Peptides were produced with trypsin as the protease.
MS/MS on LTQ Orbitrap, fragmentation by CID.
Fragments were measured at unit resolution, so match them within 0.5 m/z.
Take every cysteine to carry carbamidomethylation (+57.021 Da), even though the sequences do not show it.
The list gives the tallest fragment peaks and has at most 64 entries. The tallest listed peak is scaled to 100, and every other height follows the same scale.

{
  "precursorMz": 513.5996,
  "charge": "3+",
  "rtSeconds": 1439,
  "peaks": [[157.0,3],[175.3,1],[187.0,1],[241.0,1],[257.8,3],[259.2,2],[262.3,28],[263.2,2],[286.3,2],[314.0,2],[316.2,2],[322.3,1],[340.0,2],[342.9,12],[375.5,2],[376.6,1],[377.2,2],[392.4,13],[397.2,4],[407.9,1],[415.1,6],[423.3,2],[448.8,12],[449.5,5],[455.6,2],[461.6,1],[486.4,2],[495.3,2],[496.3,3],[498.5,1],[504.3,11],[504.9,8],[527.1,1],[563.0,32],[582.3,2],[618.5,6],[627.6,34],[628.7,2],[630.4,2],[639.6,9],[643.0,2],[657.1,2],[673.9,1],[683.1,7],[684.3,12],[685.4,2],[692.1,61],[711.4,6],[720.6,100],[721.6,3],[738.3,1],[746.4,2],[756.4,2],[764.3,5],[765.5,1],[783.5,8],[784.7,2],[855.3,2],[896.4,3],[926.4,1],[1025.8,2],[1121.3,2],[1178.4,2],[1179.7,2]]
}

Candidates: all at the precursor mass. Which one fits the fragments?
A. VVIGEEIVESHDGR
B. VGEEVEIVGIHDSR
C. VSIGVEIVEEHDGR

Answer B: VGEEVEIVGIHDSR. Count of matched b and y ions: 6 for A, 25 for B and 5 for C.

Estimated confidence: 99%
Peak identities: 262.3 y2+, 286.3 b3+, 342.9 y6++ or y9+++, 392.4 y7++, 397.2 b4-H2O+, 415.1 b4+, 448.8 y8++, 504.3 b10-H2O++ or y9-H2O++, 563.0 y10++, 618.5 y11-H2O++, 627.6 y11++, 639.6 b12++, 684.3 y6+, 685.4 y6+ isotope, 692.1 y12++, 711.4 y13-H2O++, 720.6 y13++, 783.5 y7+, 784.7 y7+ isotope, 855.3 b8+, 896.4 y8+